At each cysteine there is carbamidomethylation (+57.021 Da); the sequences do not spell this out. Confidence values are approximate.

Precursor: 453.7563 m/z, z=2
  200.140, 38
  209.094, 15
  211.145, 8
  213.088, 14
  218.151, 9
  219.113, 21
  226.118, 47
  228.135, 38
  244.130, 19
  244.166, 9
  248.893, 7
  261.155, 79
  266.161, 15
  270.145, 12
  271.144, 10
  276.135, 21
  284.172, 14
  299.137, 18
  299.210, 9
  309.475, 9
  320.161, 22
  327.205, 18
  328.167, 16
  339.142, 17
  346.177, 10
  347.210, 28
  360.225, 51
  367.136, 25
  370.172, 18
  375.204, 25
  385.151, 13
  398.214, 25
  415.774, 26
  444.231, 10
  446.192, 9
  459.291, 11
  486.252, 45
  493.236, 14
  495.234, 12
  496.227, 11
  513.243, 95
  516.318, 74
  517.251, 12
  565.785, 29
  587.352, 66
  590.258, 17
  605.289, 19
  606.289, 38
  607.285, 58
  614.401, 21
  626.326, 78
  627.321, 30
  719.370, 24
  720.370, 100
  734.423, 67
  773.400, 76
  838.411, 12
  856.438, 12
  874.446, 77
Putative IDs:
#1 TAFAGVVNK	99%
Formula: C41H67N11O12 | Error: +1.1 ppm | Matched intensity: 29% | Bond coverage: 6 of 8 | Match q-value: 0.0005 | From protein: aldehyde dehydrogenase (NAD(+)) (LOC113517218, A0A6J1WXC9) | Residues: 345-353 | Neutral mass: 905.498 Da
Ions assigned:
ion	m/z
y2	261.155
y3	360.225
y4	459.291
y5	516.318
y6	587.352
y7	734.423
b3	320.161
y2-NH3	244.130
int(AGV)	228.135
int(FAG)	276.135
int(AGVV)	327.205
int(FAGV)	375.204

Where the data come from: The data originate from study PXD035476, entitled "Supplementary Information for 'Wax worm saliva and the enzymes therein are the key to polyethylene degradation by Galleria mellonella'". The specimen is from Galleria mellonella. Sample details: material: saliva; time: larva; medium: beeswax. Enzymatic digestion was performed using trypsin. The mass spectrometer used for acquisition was Q Exactive HF.